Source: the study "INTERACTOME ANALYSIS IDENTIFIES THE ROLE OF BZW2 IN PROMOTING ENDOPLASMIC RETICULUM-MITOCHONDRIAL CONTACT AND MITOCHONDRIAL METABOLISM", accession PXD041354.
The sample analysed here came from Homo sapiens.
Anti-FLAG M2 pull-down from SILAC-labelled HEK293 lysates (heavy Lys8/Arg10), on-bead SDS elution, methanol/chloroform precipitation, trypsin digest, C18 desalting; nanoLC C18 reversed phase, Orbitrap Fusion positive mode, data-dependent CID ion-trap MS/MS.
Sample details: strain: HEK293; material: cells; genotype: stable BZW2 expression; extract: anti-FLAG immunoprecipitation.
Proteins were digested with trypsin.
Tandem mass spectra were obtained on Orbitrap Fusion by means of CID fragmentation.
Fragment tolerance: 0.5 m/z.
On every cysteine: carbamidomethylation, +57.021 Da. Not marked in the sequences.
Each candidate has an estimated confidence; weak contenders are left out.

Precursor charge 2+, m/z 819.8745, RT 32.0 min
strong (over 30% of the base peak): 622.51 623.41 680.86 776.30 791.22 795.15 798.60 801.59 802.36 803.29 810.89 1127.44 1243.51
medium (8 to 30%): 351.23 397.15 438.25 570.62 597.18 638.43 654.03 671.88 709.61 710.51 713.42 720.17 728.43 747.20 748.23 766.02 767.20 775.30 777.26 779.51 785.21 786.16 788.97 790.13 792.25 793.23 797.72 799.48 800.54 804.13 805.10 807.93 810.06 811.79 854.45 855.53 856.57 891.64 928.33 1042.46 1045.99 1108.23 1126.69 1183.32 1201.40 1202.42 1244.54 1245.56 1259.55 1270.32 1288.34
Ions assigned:
351.23 → y3 +PVK(+8)
438.25 → y4 +S
638.43 → y6 +SL
854.45 → y8 +SE
1042.46 → y10 +ST
1259.55 → y12 +GC
680.86 → y13++ +T
597.18 → b5
785.21 → b7 +ST
1201.40 → b11
1288.34 → b12 +S
767.20 → b7-H2O
810.89 → p-H2O++
855.53 → y8 13C
1202.42 → b11 13C
Proposed peptide: DYTGCSTSESLSPVK(+8), very strong
Modifications: a heavy SILAC label on K15
Calculated mass: 1637.7334 Da
Bond coverage: 7 of 14
From protein: Myelin protein zero-like protein 1 (MPZL1, O95297)
Protein's organism: Homo sapiens
Measured neutral mass: 1637.734 Da
Order taken from the database: D1-Y2, G4-C5, S6-T7, S8-E9, S10-L11, P13-K15